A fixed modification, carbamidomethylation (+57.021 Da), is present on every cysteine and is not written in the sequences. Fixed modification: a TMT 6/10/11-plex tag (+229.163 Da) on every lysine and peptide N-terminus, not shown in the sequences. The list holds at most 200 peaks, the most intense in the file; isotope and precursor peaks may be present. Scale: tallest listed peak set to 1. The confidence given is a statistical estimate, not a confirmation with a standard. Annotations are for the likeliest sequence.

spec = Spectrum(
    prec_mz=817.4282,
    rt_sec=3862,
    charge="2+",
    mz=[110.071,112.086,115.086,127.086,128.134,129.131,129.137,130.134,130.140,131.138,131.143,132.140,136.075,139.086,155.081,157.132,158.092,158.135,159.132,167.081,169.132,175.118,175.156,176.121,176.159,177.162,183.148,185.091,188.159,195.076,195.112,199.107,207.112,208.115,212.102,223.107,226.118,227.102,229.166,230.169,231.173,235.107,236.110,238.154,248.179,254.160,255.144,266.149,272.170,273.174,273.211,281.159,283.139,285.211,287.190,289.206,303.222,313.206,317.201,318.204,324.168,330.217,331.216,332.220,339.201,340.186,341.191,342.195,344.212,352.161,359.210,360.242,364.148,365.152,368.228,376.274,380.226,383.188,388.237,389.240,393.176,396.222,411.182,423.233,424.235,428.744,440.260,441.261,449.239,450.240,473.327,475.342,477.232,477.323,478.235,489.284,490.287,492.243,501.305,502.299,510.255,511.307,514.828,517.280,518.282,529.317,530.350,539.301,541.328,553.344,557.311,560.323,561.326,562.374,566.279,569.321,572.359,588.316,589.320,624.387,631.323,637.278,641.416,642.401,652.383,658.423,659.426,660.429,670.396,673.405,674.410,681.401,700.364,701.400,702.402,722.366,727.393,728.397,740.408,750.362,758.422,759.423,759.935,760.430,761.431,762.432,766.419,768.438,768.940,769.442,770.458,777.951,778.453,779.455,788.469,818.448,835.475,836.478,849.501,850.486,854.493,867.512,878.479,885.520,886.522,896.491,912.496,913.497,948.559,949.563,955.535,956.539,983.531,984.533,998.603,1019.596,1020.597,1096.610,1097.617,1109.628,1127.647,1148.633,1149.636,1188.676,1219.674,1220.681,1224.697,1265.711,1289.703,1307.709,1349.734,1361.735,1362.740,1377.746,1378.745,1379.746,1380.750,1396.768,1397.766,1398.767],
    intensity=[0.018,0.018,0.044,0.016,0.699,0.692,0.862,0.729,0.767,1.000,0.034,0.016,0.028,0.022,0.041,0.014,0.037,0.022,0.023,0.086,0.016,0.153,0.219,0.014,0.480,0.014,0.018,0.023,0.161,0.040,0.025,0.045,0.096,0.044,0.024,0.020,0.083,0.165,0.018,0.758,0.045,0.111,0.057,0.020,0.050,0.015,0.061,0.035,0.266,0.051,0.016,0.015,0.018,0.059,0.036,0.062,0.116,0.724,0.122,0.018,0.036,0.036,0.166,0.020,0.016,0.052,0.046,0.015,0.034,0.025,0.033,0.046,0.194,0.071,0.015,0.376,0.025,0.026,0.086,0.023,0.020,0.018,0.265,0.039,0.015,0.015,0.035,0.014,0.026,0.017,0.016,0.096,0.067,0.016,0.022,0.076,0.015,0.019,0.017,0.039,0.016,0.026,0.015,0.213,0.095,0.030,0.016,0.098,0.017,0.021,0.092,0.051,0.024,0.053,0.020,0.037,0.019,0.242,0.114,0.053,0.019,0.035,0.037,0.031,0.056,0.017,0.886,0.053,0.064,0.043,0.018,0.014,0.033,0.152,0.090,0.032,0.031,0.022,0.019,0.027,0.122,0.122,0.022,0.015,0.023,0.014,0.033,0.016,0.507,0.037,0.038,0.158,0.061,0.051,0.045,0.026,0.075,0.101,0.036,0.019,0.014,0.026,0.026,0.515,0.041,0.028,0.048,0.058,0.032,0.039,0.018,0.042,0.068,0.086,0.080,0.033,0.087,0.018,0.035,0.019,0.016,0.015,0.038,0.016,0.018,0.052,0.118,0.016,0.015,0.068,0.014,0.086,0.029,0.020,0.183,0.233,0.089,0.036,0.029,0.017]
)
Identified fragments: imm R-NH3 (112.086); reporter (128.134); reporter (129.131); reporter (129.137); reporter (130.134); reporter (130.140); reporter (131.138); reporter (131.143); reporter 13C (132.140); y1-NH3 (158.092); y1 (175.118); y1 13C (176.121); intact tag (230.169); intact tag 13C (231.173); y2-H2O (254.160); y2-NH3 (255.144); y2 (272.170); y2 13C (273.174); a1 (289.206); b1 (317.201); b1 13C (318.204); a2 (360.242); b2 (388.237); b2 13C (389.240); y4-H3PO4 (440.260); y4-H3PO4 13C (441.261); a3 (489.284); a3 13C (490.287); b3 (517.280); b3 13C (518.282); y5-H3PO4 (553.344); a4 (560.323); a4 13C (561.326); b4 (588.316); b4 13C (589.320); a5 (673.405); a5 13C (674.410); y7-H3PO4 (681.401); b5 (701.400); b5 13C (702.402); b6-H2O (740.408); b6 (758.422); parent-H3PO4++ (768.438); y9-H3PO4 (835.475); b8 (912.496); y10-H3PO4 (948.559); y10-H3PO4 13C (949.563); a9 (955.535); b9 (983.531); y11-H3PO4 (1019.596); b10 (1096.610); y12-H3PO4 (1148.633); y13-H3PO4 (1219.674)
Candidate: SAEALGPGALVS(+79.97)PR
Match probability: 99%
Mods: phosphorylation on S12 | Monoisotopic mass: 1632.8439 Da | Matched intensity: 45% | Bond coverage: 11 of 13 | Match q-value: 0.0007 | From protein: Rho GTPase-activating protein 23 (ARHGAP23, Q9P227) | Location: 361-374 | Protein's organism: Homo sapiens | Residues the ladder does not order: P7-G8, V11-S12

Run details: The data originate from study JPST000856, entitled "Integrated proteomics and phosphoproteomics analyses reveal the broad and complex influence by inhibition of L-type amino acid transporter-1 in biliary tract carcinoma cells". The sample under study is from Homo sapiens. Recorded for this sample: strain: KKU-213; material: biliary tract cancer cells; extract: IMAC phosphopeptide enrichment. Protease used: trypsin. Instrument for these spectra: Q Exactive.